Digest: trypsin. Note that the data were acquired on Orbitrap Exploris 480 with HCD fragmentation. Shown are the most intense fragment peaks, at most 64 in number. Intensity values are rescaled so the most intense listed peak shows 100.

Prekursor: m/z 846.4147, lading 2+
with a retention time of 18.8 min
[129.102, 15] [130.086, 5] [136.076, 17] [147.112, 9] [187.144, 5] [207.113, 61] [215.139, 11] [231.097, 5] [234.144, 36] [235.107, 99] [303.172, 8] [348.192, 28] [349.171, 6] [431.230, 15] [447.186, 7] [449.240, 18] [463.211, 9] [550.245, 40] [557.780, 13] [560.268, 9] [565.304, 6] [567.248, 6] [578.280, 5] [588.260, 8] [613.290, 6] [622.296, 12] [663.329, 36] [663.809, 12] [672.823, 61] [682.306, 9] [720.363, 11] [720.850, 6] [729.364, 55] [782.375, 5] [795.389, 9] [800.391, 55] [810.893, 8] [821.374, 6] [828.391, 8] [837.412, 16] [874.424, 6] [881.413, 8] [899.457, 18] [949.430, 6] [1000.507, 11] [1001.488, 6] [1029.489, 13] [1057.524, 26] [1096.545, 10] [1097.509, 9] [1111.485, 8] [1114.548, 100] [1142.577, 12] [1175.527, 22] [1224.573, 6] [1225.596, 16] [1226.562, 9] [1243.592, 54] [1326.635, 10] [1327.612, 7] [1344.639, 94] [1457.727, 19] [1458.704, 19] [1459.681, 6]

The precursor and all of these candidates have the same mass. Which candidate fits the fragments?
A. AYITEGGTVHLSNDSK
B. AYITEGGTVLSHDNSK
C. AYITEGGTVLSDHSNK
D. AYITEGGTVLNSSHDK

Choose A, AYITEGGTVHLSNDSK. The counts of b and y ions that match are 26 for A, 21 for B, 18 for C and 18 for D.

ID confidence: 0.99
Assignments: 129.102 y1-H2O, 130.086 y1-NH3, 136.076 immonium Y, 147.112 y1, 187.144 internal IT-CO, 207.113 a2, 215.139 internal IT, 231.097 internal TE, 234.144 y2, 235.107 b2, 348.192 b3, 349.171 y3, 431.230 b4-H2O, 449.240 b4, 463.211 y4, 550.245 y5, 557.780 y11 2+, 560.268 b5-H2O, 578.280 b5, 613.290 y12-H2O 2+, 622.296 y12 2+, 663.329 y6, 672.823 y13 2+, 720.363 y14-H2O 2+, 720.850 b14-H2O 2+, 729.364 y14 2+, 782.375 y7-H2O, 800.391 y7, 810.893 y15 2+, 837.412 prec-H2O 2+, 874.424 b9-H2O, 899.457 y8, 1000.507 y9, 1029.489 b10, 1057.524 y10, 1096.545 y11-H2O, 1097.509 y11-NH3, 1114.548 y11, 1142.577 b11, 1225.596 y12-H2O, 1226.562 y12-NH3, 1243.592 y12, 1326.635 b13-NH3, 1327.612 y13-NH3, 1344.639 y13, 1457.727 y14, 1458.704 b14